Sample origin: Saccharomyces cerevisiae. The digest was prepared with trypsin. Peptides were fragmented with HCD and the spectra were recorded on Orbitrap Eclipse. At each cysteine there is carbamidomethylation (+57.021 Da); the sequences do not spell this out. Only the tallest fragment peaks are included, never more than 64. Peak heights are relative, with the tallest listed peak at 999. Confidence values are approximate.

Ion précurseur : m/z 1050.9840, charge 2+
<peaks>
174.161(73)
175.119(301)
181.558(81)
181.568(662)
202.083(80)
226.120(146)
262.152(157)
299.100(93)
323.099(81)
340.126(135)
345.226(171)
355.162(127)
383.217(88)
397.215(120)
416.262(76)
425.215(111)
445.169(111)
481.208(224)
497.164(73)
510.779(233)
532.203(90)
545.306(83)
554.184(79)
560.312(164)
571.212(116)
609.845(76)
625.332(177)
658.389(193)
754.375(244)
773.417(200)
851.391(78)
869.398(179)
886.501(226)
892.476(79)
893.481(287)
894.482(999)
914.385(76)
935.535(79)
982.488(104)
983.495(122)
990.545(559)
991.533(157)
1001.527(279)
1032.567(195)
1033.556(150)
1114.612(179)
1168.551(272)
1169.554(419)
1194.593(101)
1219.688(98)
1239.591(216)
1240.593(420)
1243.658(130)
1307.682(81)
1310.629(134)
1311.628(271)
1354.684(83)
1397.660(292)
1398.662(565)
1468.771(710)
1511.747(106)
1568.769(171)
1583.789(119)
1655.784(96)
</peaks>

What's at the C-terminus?
Arginine, R.

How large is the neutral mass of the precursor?
The value is 2099.953 Da, the product of (m/z − 1.00728) and 2.

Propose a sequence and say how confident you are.
ENNCDPQELDIDIEQIR (0.99)

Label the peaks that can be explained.
y(1) 175.119 | b(3)-18 340.126 | int PQE 355.162 | y(3) 416.262 | y(4) 545.306 | y(5) 658.389 | y(6) 773.417 | y(7) 886.501 | y(8) 1001.527 | y(9) 1114.612 | y(10) 1243.658 | y(11)-17 1354.684 | y(12) 1468.771 | y(13) 1583.789

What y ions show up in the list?
y1, y3, y4, y5, y6, y7, y8, y9, y10, y12 and y13.

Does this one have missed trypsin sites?
There are none.

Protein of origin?
Proteasome activator BLM10 (BLM10, P43583), residues 1057 to 1073.